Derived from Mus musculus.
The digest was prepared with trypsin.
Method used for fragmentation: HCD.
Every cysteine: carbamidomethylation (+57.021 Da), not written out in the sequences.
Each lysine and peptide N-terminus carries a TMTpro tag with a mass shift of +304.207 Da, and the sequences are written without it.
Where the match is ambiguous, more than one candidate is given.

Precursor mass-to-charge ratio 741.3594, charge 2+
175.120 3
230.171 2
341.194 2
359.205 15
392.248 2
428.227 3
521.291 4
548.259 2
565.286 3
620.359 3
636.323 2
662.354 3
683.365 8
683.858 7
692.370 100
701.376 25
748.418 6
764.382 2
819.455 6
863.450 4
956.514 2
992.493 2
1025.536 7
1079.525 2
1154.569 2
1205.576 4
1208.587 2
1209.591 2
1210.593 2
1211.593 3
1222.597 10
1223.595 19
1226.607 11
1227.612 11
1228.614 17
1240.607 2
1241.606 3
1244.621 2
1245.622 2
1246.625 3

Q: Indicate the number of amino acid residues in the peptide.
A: The peptide has 10 residues.

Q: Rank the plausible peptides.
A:
1) SEVQAHS(+79.97)PSR (very strong)

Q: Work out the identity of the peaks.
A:
175.120  y1
341.194  y3-H2O
359.205  y3
392.248  b1
428.227  y4-H3PO4
521.291  b2
565.286  y5-H3PO4
620.359  b3
636.323  y6-H3PO4
692.370  p-H3PO4++
748.418  b4
764.382  y7-H3PO4
819.455  b5
863.450  y8-H3PO4
956.514  b6
992.493  y9-H3PO4
1025.536  b7-H3PO4

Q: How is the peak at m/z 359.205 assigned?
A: Peak at m/z 359.205, assigned y3: the last 3 residues (PSR), charge 1+.